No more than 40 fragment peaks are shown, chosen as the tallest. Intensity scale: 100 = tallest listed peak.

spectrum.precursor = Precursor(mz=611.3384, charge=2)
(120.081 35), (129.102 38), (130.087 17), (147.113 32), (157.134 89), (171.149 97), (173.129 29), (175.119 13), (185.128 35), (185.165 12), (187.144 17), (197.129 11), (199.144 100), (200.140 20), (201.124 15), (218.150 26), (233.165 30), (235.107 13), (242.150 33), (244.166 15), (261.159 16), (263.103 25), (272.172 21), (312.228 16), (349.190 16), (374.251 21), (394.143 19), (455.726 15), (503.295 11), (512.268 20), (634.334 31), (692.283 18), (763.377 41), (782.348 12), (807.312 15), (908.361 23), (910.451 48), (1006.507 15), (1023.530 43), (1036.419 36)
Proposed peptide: VVLFEMEARK
Match probability: 98%
Calculated monoisotopic mass: 1220.6587 Da
Explained intensity: 55%
Bond coverage: 7 of 9
Organism: Homo sapiens
Neutral mass: 1220.662 Da
Stretches of unproven order: A8-R9
Peak assignments:
(120.081 35) immonium F, (129.102 38) y1-H2O, (130.087 17) y1-NH3, (147.113 32) y1, (157.134 89) n/a, (171.149 97) a2, (173.129 29) n/a, (175.119 13) n/a, (185.128 35) n/a, (185.165 12) n/a, (187.144 17) n/a, (197.129 11) n/a, (199.144 100) b2, (200.140 20) n/a, (201.124 15) n/a, (218.150 26) n/a, (233.165 30) internal-LF-CO, (235.107 13) n/a, (242.150 33) n/a, (244.166 15) n/a, (261.159 16) internal-LF, (263.103 25) n/a, (272.172 21) n/a, (312.228 16) b3, (349.190 16) n/a, (374.251 21) y3, (394.143 19) n/a, (455.726 15) y7++, (503.295 11) y4, (512.268 20) y8++, (634.334 31) y5, (692.283 18) n/a, (763.377 41) y6, (782.348 12) n/a, (807.312 15) n/a, (908.361 23) n/a, (910.451 48) y7, (1006.507 15) y8-NH3, (1023.530 43) y8, (1036.419 36) n/a

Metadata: Species: Homo sapiens. Sample details: method: Q Exactive, LC-MS/MS. Protease: trypsin. Fragmentation | HCD.